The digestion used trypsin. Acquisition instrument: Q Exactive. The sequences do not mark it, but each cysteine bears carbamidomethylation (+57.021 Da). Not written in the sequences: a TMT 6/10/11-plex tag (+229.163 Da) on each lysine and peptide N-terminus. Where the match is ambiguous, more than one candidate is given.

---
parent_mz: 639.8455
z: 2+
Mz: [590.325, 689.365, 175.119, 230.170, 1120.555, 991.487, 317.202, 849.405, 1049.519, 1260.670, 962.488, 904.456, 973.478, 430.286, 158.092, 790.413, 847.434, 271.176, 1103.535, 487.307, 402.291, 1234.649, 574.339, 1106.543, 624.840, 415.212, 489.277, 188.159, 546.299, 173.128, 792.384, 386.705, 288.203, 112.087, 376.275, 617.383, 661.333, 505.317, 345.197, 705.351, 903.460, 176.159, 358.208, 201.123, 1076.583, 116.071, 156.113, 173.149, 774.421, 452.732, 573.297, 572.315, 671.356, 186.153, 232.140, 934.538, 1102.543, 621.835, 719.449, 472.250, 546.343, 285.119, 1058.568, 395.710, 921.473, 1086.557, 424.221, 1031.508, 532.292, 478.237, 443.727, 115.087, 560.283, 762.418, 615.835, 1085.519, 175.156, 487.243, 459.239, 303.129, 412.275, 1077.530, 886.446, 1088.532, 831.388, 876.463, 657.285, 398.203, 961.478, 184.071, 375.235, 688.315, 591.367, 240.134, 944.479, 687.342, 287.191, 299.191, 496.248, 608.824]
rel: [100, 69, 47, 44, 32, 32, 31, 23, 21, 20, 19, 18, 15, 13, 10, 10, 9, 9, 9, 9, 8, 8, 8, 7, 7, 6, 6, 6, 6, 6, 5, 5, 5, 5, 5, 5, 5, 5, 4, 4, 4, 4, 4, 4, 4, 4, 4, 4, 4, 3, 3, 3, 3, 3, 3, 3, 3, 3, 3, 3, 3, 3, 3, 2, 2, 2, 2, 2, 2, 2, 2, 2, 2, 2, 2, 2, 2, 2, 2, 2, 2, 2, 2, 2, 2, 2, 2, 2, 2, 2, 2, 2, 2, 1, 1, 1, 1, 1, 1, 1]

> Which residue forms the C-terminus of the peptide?
That is arginine (R).

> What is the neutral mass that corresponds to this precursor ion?
1277.676 Da, where the mass equals 2 times (m/z − 1.00728).

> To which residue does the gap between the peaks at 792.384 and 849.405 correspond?
Gap of 57.021 observed, consistent with residue mass 57.021 for glycine (G).

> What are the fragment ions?
m/z 175.119: y1
m/z 288.203: y2
m/z 375.235: y3
m/z 489.277: y5
m/z 590.325: y6
m/z 705.351: y7
m/z 792.384: y8
m/z 849.405: y9
m/z 962.488: y10
m/z 317.202: b1
m/z 430.286: b2
m/z 487.307: b3
m/z 574.339: b4
m/z 689.365: b5
m/z 790.413: b6
m/z 847.434: b7
m/z 904.456: b8
m/z 991.487: b9
m/z 158.092: y1-NH3
m/z 271.176: y2-NH3
m/z 358.208: y3-NH3
m/z 472.250: y5-NH3
m/z 572.315: y6-H2O
m/z 573.297: y6-NH3
m/z 687.342: y7-H2O
m/z 831.388: y9-H2O
m/z 944.479: y10-H2O
m/z 412.275: b2-H2O
m/z 671.356: b5-H2O
m/z 886.446: b8-H2O
m/z 973.478: b9-H2O
m/z 1086.557: b10-H2O
m/z 402.291: a2
m/z 546.343: a4
m/z 762.418: a6
m/z 876.463: a8
m/z 173.128: internal-SI-CO
m/z 201.123: internal-SI
m/z 303.129: internal-TGGS
m/z 112.087: immonium R-NH3
m/z 230.170: intact tag

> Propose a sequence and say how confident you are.
#1 SLGSDTGGSIR (0.99)

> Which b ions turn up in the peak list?
b1, b2, b3, b4, b5, b6, b7, b8 and b9.